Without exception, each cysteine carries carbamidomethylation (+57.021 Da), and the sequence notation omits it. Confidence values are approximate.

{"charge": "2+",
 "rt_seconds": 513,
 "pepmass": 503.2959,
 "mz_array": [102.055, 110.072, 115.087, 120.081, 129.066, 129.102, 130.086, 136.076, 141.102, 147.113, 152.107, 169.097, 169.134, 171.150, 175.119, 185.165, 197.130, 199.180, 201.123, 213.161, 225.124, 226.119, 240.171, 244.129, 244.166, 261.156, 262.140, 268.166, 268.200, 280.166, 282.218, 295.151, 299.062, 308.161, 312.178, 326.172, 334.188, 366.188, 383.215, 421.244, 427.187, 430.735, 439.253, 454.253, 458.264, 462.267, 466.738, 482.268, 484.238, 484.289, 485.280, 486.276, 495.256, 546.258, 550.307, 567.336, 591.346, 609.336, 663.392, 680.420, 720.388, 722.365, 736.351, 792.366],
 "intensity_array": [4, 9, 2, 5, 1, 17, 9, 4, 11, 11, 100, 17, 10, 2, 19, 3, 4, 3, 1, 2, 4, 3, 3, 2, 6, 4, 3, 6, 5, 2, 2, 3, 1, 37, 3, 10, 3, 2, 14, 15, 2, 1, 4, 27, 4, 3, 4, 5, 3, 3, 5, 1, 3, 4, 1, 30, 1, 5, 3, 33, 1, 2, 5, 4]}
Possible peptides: {"EK[Crotonyl]LLAAHR": "99%"}
Mods: crotonylation on K2
Error: +0.5 ppm
Explained intensity: 41%
Bonds covered: 6 of 7
Order not shown by the fragments: E1-K2
Interpreted peaks:
  102.055 a1
  110.072 immonium H
  175.119 y1
  295.151 y2-NH3
  308.161 b2-H2O
  312.178 y2
  326.172 b2
  366.188 y3-NH3
  383.215 y3
  421.244 b3-H2O
  439.253 b3
  454.253 y4
  550.307 y5-NH3
  567.336 y5
  663.392 y6-NH3
  680.420 y6

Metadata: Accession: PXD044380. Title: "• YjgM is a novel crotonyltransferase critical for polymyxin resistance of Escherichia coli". Derived from Escherichia coli. Digestion protease: trypsin. Spectra were recorded on Q Exactive using HCD fragmentation.